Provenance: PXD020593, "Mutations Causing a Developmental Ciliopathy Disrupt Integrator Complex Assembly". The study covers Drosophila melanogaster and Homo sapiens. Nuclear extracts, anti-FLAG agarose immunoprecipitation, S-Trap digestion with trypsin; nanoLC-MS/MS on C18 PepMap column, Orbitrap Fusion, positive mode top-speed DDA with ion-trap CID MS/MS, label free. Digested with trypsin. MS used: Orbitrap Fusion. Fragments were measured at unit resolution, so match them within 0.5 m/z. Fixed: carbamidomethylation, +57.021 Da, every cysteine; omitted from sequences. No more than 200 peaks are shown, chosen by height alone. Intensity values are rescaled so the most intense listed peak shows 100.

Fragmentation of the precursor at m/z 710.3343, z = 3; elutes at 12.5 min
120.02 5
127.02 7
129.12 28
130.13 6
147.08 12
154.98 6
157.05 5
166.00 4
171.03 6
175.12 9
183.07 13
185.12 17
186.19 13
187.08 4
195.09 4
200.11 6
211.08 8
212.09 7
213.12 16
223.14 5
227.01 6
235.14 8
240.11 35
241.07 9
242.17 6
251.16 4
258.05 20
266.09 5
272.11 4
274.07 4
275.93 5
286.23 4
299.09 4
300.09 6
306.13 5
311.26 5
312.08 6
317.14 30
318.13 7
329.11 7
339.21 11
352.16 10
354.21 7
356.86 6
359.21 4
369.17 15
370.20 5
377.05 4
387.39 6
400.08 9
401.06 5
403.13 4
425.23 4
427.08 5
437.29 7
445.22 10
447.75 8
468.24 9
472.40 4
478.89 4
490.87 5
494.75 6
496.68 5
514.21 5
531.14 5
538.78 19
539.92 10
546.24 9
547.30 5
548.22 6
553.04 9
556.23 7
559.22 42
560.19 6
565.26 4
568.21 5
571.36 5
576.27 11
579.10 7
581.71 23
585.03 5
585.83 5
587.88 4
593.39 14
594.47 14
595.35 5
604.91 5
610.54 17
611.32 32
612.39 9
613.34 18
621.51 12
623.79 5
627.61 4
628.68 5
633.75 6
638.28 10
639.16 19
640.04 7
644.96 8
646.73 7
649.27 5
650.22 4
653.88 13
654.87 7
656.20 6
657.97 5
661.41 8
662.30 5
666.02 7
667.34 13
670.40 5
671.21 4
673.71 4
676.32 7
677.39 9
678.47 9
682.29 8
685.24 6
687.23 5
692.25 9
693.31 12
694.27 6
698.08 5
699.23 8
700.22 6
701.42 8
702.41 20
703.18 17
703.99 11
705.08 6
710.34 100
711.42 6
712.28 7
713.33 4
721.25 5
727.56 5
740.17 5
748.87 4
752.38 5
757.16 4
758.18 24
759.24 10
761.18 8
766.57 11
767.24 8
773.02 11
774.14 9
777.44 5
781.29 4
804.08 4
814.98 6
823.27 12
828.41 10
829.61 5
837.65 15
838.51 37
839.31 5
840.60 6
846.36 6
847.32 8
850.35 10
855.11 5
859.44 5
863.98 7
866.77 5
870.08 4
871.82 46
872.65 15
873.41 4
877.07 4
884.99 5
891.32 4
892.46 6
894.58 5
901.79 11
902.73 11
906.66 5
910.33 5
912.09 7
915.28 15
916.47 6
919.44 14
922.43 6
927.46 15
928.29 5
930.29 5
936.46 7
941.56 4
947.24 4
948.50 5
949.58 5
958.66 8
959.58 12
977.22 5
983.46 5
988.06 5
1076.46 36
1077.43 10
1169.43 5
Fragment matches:
- y(1)+ +K, 147.08
- y(5)+, 593.39
- y(6)+ +K, 721.25
- y(7)+ +E, 850.35
- y(9)+ +PE, 1076.46
- y(9)++, 538.78
- y(15)++, 871.82
- y(15)+++, 581.71
- y(16)++ +E, 936.46
- b(2)+ +EQ, 258.05
- b(15)++, 877.07
- b(16)++ +T, 927.46
- y(1)-H2O+, 129.12
- b(2)-H2O+, 240.11
- b(3)-H2O+, 369.17
- y(9)+ M+1, 1077.43
Candidates, best first:
  EQEPLQEAQPEEKSETEK | 99%
Error: +0.1 ppm | Intensity explained: 16% | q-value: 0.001 | Observed mass: 2127.981 Da